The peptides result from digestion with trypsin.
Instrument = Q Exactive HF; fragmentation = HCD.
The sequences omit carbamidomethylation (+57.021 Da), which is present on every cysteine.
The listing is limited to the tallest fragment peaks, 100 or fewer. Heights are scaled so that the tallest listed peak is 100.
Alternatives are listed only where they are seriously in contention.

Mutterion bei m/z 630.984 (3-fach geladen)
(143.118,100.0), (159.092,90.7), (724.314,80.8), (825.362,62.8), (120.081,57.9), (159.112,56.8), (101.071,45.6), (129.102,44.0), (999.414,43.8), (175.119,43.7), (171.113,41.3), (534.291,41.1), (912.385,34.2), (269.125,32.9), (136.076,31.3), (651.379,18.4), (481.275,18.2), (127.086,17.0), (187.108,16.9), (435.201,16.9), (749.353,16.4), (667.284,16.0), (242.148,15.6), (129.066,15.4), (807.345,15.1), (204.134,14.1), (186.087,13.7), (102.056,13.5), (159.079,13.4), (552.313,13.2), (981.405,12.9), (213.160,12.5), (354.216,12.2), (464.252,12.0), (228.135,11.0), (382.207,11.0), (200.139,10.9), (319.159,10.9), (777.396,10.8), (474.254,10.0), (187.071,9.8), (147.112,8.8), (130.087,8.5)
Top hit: AVGPNLVLQSSTGTMMER, confident, 99%
Share of listed intensity explained: 55%
Neutral mass: 1889.930 Da
Interpreted peaks:
| m/z | ion |
|---|---|
| 101.07 | Q immonium |
| 102.06 | E immonium |
| 143.12 | a2 |
| 171.11 | b2 |
| 175.12 | y1 |
| 200.14 | a3 |
| 213.16 | int. LV |
| 228.14 | b3 |
| 242.15 | int. LQ |
| 269.13 | int. GPN |
| 382.21 | int. GPNL |
| 435.20 | y3 |
| 552.31 | b6 |
| 651.38 | b7 |
| 667.28 | y5 |
| 724.31 | y6 |
| 807.35 | y7-H2O |
| 825.36 | y7 |
| 912.39 | y8 |
| 981.41 | y9-H2O |
| 999.41 | y9 |